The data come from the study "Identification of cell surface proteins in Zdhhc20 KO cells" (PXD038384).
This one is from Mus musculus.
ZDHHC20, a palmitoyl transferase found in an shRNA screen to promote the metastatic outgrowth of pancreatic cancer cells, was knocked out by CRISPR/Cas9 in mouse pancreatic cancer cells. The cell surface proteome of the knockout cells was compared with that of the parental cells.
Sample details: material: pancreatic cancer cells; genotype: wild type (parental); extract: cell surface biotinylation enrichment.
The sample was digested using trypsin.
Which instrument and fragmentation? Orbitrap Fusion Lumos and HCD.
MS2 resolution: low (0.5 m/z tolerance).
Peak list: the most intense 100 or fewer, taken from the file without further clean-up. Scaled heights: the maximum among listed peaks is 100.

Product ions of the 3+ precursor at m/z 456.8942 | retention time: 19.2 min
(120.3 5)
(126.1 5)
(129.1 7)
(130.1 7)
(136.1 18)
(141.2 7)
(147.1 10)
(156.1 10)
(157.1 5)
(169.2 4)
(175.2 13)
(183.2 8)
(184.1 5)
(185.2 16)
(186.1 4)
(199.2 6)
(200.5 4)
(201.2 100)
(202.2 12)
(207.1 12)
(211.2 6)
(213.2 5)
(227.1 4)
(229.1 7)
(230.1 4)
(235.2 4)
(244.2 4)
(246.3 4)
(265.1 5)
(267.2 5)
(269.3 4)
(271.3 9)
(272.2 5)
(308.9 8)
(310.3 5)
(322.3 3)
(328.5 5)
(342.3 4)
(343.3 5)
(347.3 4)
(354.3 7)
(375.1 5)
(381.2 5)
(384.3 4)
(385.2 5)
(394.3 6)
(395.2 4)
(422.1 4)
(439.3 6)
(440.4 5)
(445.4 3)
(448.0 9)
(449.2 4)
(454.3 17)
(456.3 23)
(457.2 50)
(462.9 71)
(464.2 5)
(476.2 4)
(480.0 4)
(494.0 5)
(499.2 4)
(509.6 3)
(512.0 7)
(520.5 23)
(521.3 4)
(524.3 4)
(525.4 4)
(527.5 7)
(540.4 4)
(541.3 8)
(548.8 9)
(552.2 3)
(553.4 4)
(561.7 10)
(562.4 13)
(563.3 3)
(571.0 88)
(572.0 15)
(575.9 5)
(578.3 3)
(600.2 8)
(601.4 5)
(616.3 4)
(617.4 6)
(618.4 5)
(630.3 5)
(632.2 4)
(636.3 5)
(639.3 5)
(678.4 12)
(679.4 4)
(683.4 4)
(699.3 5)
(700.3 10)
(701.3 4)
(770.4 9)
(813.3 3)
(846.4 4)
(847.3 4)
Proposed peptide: DITDHMDRLPR, near certain, 99%
Calculated mass: 1367.6616 Da
Mass error: -0.6 ppm
Intensity explained: 37%
Bond coverage: 5 of 10
Measured neutral mass: 1367.661 Da
Annotated peaks:
y1+: 175.2
y4+: 541.3
y4++: 271.3
y7++: 462.9
y7+++: 308.9
y8++: 520.5
y9++: 571.0
b2+: 229.1
y6-NH3+: 770.4
y9-H2O++: 561.7
a2+: 201.2